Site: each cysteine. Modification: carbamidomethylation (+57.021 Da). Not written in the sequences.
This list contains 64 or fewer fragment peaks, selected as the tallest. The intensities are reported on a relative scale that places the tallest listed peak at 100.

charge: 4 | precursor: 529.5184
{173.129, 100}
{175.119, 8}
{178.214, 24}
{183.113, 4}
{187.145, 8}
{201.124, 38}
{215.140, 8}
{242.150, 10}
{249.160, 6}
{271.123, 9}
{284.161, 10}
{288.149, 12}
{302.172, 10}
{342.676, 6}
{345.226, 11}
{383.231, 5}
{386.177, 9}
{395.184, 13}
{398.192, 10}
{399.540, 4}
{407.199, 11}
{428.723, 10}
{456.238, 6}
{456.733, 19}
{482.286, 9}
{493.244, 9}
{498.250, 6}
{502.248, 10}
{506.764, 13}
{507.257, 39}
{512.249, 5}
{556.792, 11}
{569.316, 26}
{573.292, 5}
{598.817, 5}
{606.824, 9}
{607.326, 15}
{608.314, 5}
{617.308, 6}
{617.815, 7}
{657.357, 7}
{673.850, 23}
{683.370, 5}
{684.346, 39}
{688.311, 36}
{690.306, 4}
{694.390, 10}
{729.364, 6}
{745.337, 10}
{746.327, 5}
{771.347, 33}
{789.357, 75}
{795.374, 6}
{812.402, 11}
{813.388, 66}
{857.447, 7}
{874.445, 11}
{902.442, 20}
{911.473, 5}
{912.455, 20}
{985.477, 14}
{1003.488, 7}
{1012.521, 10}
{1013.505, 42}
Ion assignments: {"175.119": "y1", "345.226": "y3", "482.286": "y4", "569.316": "y5", "684.346": "y6", "342.676": "y6²⁺", "813.388": "y7", "407.199": "y7²⁺", "912.455": "y8", "456.733": "y8²⁺", "1013.505": "y9", "507.257": "y9²⁺", "556.792": "y10²⁺", "288.149": "b2", "688.311": "b6", "789.357": "b7", "395.184": "b7²⁺", "902.442": "b8", "1003.488": "b9", "502.248": "b9²⁺", "795.374": "y7-H2O", "398.192": "y7-H2O²⁺", "498.250": "y9-H2O²⁺", "271.123": "b2-NH3", "771.347": "b7-H2O", "386.177": "b7-H2O²⁺", "985.477": "b9-H2O", "493.244": "b9-H2O²⁺", "874.445": "a8", "173.129": "int(TV-CO)", "183.113": "int(TV-H2O)", "187.145": "int(TI-CO)", "201.124": "int(TV)", "215.140": "int(TI)", "284.161": "int(TVT-H2O)", "302.172": "int(TVT)"}
Candidate sequences:
  MRPSTDTITVTVEN(+0.98)SHGLR - 0.99
Modified residues: deamidation on N14; Precursor mass error: +0.9 ppm; Matched intensity: 76%; Backbone bonds with an ion: 13 of 18; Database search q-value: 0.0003; Measured neutral mass: 2114.044 Da; Stretches of unproven order: M1-R2, P3-D6, G17-L18

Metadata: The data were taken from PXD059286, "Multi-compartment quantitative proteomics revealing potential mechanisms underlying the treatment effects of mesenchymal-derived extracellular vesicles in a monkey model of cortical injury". The sample derives from Macaca mulatta. The peptides come from proteins digested with trypsin. Tandem mass spectra were obtained on Orbitrap Fusion Lumos by means of HCD fragmentation.